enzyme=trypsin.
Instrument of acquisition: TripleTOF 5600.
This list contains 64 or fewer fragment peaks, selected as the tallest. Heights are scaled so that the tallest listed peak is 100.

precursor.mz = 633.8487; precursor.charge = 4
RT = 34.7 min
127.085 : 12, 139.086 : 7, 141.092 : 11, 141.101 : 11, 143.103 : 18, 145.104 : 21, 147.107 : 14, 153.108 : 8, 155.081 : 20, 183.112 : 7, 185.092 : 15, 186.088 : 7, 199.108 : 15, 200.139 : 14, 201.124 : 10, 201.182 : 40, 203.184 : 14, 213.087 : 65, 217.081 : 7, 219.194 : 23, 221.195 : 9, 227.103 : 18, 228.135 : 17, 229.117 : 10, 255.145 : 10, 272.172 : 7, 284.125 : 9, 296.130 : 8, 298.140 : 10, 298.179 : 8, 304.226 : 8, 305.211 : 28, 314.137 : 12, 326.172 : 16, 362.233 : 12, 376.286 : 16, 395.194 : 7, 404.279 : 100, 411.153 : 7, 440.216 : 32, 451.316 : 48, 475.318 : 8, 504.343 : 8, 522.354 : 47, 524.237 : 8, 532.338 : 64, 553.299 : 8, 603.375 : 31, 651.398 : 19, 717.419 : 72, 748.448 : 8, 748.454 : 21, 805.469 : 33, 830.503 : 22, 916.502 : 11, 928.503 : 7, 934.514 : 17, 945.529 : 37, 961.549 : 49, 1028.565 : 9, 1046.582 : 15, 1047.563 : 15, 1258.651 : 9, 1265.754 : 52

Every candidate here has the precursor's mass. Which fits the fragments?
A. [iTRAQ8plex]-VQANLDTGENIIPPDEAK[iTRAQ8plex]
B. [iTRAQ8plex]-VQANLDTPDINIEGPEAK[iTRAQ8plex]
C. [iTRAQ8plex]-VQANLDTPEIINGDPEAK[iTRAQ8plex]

Candidate B, [iTRAQ8plex]-VQANLDTPDINIEGPEAK[iTRAQ8plex].

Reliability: 99%
Annotated peaks: {"127.085": "int GP-CO", "155.081": "int GP", "185.092": "int PD-CO", "186.088": "int AN", "199.108": "int TP", "200.139": "int NL-CO", "201.124": "int LD-CO", "213.087": "int PD", "217.081": "int DT", "227.103": "int PE", "228.135": "int NL", "229.117": "int LD", "284.125": "int EGP", "298.140": "int PEA", "305.211": "whole tag", "314.137": "int DTP", "326.172": "int PDI", "376.286": "a(1)", "404.279": "b(1)", "440.216": "int PDIN", "451.316": "y(1)", "504.343": "a(2)", "522.354": "y(2)", "532.338": "b(2)", "553.299": "int PDINI", "603.375": "b(3)", "651.398": "y(3)", "717.419": "b(4)", "748.454": "y(4)", "805.469": "y(5)", "830.503": "b(5)", "916.502": "y(6)-H2O", "928.503": "b(6)-NH3", "934.514": "y(6)", "945.529": "b(6)", "1028.565": "b(7)-H2O", "1046.582": "b(7)", "1258.651": "b(9)"}